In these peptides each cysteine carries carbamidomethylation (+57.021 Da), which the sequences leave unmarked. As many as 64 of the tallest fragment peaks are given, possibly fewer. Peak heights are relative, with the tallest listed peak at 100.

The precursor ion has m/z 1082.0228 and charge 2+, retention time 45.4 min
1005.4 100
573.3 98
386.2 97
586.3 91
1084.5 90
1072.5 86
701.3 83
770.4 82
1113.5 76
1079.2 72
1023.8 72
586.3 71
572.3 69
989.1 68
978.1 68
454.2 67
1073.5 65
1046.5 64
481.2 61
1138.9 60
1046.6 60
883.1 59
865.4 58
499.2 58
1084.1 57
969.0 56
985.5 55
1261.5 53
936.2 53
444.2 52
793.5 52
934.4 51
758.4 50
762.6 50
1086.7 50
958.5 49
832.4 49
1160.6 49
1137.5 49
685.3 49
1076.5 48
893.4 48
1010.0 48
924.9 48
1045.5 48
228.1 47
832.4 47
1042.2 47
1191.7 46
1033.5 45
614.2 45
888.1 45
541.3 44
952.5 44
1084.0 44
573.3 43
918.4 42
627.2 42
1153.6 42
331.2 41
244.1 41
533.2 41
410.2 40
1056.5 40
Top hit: VQASLSDGCSLSEAWGAISPK (confidence 99%)
PTMs: only the fixed ones
Chemical formula: C92H147N25O33S
Theoretical neutral mass: 2162.0314 Da
Error: -0.2 ppm
Explained intensity: 25%
Bond coverage: 13 of 20
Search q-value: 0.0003
Precursor neutral mass: 2162.031 Da
Order not shown by the fragments: V1-Q2, A3-S4, G8-C9, E13-W15, G16-A17, P20-K21
Matched peaks: b2 228.1; y2 244.1; y3 331.2; b4 386.2; y4 444.2; b5-H2O 481.2; b5 499.2; y6 572.3; b6 586.3; b7 701.3; y7 or b8 758.4; b9 918.4; y9 958.5; b10 1005.4; y10 1045.5

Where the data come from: Source species: Euglena gracilis. Conditions of this sample: strain: NIES-48; material: cells; treatment: aerobic; medium: nitrogen-free modified Cramer-Myers medium pH 3.5; extract: K-epsilon-GG ubiquitin remnant peptide enrichment; method: timsTOF HT, 60 min gradient, DDA. The proteins underwent trypsin digestion. Fragment tolerance: 0.5 m/z.